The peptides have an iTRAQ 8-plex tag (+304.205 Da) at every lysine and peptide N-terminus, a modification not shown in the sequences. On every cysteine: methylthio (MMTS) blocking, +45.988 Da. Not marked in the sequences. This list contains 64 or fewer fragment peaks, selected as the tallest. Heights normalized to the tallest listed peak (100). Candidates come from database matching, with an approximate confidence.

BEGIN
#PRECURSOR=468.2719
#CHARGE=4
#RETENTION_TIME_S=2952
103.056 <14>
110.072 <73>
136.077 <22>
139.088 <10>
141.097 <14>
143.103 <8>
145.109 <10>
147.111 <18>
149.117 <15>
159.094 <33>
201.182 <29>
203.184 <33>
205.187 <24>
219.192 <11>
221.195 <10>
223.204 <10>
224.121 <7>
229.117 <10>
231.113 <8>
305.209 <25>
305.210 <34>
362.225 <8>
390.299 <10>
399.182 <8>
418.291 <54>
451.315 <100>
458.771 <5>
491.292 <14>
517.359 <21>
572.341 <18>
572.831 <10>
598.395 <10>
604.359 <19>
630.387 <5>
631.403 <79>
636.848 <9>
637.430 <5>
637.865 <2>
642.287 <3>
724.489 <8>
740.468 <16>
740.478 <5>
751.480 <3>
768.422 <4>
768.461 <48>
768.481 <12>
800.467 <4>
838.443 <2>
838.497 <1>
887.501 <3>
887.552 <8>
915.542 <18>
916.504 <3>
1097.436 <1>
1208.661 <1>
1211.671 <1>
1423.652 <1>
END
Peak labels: [(451.315, "y1+"), (631.403, "b3+"), (110.072, "imm. H"), (418.291, "b1+"), (768.461, "b4+"), (305.210, "cleaved tag"), (517.359, "b2+"), (915.542, "b5+"), (740.468, "a4+"), (598.395, "y2+"), (229.117, "internal-VE"), (390.299, "a1+"), (636.848, "b8++"), (838.443, "y4-H2O+")]
Top hit: LVNHFVEEFK [99%]
Formula: C74[13C]14H136N20[15N]2O22 | Monoisotopic mass: 1869.0610 Da | Matched intensity: 52% | Bonds covered: 7 of 9 | Species: Homo sapiens | Observed mass: 1869.058 Da | Residues the ladder does not order: V6-E8

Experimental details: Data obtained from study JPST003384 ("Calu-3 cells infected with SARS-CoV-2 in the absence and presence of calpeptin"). Taxon: Homo sapiens. Recorded for this sample: strain: Calu-3; material: cells. Cleaved with trypsin. Measured on TripleTOF 5600.